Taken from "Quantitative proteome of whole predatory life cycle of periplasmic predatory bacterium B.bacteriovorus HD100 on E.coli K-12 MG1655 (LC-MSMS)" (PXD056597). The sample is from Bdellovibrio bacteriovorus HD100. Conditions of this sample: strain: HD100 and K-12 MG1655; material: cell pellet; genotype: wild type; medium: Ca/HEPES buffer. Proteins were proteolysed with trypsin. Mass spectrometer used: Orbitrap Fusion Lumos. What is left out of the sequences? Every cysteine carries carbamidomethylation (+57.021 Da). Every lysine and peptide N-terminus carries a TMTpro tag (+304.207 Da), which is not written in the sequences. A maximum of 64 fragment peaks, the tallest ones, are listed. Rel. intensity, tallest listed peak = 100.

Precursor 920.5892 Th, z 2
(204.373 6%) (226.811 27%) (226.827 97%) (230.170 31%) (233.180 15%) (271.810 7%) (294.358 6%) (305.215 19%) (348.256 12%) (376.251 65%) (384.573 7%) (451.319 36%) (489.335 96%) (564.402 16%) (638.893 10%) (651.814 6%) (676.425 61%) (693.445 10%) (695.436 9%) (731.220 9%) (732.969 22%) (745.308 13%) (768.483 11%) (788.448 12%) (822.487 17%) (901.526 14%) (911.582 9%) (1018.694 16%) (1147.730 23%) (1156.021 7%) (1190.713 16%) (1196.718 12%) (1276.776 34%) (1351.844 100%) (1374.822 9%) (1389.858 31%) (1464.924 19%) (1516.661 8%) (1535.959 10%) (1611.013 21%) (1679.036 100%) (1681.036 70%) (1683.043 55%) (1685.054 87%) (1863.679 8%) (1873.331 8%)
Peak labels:
451.319 y1
564.402 y2
693.445 y3
822.487 y4
1351.844 y6
676.425 y6++
1464.924 y7
732.969 y7++
376.251 b1
489.335 b2
1018.694 b4
1147.730 b5
1276.776 b6
638.893 b6++
1389.858 b7
695.436 b7++
348.256 a1
911.582 prec-H2O++
788.448 PKEE internal
901.526 PKEEI internal
305.215 intact tag
Top candidate: ALPKEEIK
Probability: 99%
PTMs: only the fixed ones | Elemental formula: C66[13C]21H149N13[15N]6O22 | Precursor mass error: -0.7 ppm | Share of listed intensity explained: 49% | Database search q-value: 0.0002 | Protein's organism: Bdellovibrio bacteriovorus | Measured neutral mass: 1839.164 Da